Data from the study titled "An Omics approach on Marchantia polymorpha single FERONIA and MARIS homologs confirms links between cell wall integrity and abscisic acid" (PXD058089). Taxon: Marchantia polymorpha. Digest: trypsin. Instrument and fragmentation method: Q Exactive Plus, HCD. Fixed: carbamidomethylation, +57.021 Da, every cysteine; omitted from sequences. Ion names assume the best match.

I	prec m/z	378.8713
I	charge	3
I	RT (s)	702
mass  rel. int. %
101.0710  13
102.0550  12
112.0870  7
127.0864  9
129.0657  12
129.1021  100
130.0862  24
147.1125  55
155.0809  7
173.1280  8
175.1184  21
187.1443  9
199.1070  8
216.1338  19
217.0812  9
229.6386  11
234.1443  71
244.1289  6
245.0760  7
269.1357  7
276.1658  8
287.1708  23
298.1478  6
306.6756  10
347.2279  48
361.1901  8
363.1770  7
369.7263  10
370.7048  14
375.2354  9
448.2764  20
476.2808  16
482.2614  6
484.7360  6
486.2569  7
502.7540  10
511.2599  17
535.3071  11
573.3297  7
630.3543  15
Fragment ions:
  147.1125 y1
  234.1443 y2
  347.2279 y3
  448.2764 y4
  535.3071 y5
  511.2599 y9^2
  486.2569 b4
  129.1021 y1-H2O
  130.0862 y1-NH3
  216.1338 y2-H2O
  217.0812 internal DE-CO
  244.1289 internal KD
  245.0760 internal DE
  102.0550 imm(E)
Leading candidate: LKDENSTLSK
How sure: almost certain
Modifications: none
Theoretical neutral mass: 1133.5928 Da
Error: -0.7 ppm
Bond coverage: 7 of 9
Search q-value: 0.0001
Order not shown by the fragments: K2-E4